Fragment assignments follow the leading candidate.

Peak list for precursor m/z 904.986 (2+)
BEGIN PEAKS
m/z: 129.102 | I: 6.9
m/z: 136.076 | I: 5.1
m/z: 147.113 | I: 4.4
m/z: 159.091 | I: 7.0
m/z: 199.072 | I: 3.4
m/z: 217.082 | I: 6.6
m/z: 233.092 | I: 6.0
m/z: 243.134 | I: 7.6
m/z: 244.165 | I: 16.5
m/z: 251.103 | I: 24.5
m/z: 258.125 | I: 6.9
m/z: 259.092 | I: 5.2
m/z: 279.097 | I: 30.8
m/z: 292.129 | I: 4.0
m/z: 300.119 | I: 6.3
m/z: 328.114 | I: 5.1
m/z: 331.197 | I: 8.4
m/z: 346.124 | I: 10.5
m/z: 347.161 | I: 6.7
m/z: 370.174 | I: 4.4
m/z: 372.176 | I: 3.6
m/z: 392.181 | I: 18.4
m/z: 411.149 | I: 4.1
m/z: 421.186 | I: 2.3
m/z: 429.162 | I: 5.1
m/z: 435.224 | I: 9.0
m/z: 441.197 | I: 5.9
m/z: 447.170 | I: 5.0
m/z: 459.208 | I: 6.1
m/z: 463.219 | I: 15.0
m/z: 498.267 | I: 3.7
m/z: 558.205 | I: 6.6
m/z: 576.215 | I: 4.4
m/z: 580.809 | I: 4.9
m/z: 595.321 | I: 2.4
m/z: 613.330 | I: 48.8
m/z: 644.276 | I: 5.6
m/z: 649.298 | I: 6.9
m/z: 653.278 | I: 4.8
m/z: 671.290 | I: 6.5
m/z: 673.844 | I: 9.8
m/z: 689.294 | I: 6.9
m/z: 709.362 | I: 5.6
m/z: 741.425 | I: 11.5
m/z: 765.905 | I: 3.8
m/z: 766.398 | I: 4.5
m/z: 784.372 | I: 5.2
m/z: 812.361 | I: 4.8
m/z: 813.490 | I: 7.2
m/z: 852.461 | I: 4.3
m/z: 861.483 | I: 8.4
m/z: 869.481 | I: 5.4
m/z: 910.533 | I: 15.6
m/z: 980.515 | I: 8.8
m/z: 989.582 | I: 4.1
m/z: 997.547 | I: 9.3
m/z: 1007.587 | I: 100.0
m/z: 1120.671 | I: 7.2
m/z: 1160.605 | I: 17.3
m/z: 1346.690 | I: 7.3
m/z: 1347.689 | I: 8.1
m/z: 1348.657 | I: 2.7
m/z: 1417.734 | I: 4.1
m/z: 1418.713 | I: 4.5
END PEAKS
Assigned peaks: 1007.587: y9; 910.533: y8; 346.124: internal SEE; 1120.671: y10; 813.490: y7; 129.102: y1-H2O; 689.294: b6; 558.205: b5-H2O; 671.290: b6-H2O; 300.119: b3-H2O; 459.208: internal SEEL; 784.372: b7-H2O; 429.162: b4-H2O; 328.114: internal SEE-H2O; 447.170: b4; 147.113: y1; 576.215: b5; 989.582: y9-H2O; 372.176: internal EEL
Interpretation: ETSEELLPPPVQTQIK
Certainty: 90%
Chemical formula: C80H133N19O28 | Calculated monoisotopic mass: 1807.9567 Da | Bond coverage: 7 of 15 | From protein: NADH dehydrogenase [ubiquinone] 1 alpha subcomplex assembly factor 2 (NDUFAF2, Q8N183) | Observed mass: 1807.957 Da | Order taken from the database: E1-E4, P10-I15

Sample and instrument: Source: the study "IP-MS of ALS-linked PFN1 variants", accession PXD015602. The sample is from Homo sapiens. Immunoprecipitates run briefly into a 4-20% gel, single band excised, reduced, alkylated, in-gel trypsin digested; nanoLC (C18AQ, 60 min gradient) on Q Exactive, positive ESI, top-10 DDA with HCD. enzyme=trypsin. Fragmentation was carried out by HCD, with Q Exactive as the instrument.